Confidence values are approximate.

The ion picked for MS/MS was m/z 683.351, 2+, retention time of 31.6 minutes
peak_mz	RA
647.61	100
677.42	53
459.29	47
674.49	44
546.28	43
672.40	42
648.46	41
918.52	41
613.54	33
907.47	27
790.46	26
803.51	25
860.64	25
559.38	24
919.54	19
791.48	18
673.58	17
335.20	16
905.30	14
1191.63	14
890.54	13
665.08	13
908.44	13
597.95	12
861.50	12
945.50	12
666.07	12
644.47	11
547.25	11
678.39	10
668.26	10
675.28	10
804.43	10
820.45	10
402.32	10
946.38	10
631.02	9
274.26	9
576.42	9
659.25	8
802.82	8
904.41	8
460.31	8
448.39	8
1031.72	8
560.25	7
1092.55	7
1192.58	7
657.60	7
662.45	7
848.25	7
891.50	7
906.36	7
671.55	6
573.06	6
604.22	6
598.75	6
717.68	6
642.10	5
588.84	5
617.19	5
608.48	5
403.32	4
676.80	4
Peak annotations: 274.26: y2 | 402.32: y3 | 459.29: y4 | 546.28: y5 | 677.42: y6 | 790.46: y7 | 861.50: y8 | 918.52: y9 | 1031.72: y10 | 597.95: y11++ | 335.20: b3 | 448.39: b4 | 576.42: b6 | 820.45: b8 | 907.47: b9 | 1092.55: b11 | 1191.63: b12 | 588.84: y11-H2O++ | 559.38: b6-NH3 | 672.40: b7-NH3 | 803.51: b8-NH3 | 674.49: parent-H2O++ | 460.31: y4 13C | 547.25: y5 13C | 560.25: b6-NH3 13C | 673.58: b7-NH3 13C | 678.39: y6 13C | 804.43: b8-NH3 13C | 908.44: b9 13C | 919.54: y9 13C | 1192.58: b12 13C
Potential peptides:
- GNYLGAIMSGQVR [near certain, 99%]
PTMs: none
Elemental formula: C58H96N18O18S
Theoretical neutral mass: 1364.6871 Da
Share of listed intensity explained: 57%
Backbone bonds with an ion: 11 of 12
Protein: histidine kinase (B2M23_06115, A0A0U3FTR4)
Protein positions: 101-113
Measured neutral mass: 1364.687 Da
Order taken from the database: G1-N2

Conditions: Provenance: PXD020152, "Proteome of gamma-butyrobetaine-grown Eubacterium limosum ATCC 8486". Sample from Eubacterium limosum. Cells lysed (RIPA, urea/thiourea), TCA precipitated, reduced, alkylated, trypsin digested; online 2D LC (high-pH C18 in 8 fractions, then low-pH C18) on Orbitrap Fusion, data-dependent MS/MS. The protease used was trypsin. The data come from Orbitrap Fusion. Low-resolution MS/MS; allow 0.5 m/z on fragment masses.